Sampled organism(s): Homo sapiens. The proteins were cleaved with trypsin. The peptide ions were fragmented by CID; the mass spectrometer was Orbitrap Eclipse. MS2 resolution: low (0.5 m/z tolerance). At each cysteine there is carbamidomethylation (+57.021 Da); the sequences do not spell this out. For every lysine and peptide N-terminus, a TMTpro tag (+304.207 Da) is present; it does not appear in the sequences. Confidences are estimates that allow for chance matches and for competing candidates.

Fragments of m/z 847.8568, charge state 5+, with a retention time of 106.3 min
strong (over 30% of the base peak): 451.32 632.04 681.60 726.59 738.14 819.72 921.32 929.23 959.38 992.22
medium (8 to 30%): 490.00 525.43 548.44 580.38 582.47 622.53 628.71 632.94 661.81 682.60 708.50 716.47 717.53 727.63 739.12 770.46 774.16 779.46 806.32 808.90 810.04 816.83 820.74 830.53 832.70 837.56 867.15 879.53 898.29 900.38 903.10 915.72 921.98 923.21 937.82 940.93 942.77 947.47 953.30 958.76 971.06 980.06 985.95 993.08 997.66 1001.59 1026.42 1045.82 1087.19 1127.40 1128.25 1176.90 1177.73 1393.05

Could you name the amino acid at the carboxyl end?
Lysine, K.

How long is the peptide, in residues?
Peptide length = 29 residues.

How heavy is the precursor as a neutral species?
Neutral mass: 4234.248 Da; formula: (m/z − 1.00728) × 5.

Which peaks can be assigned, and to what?
- 451.32: y1 +K
- 580.38: y2 +E
- 708.50: y3 +Q
- 779.46: y4 +A
- 726.59: y10++
- 942.77: y11++ +K
- 921.32: y18+++
- 622.53: b3 +AFV
- 879.53: b5 +EQ
- 632.04: b9++
- 681.60: b10++ +V
- 738.14: b11++ +L
- 819.72: b12++ +Y
- 1045.82: b16++
- 1127.40: b17++ +Y
- 1176.90: b18++ +V
- 1393.05: b19++ +K
- 992.22: y20+++ or y12++

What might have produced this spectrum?
- AFVEQVANVVLYSSDYYVKPVAM(ox)EEAQEK | 0.99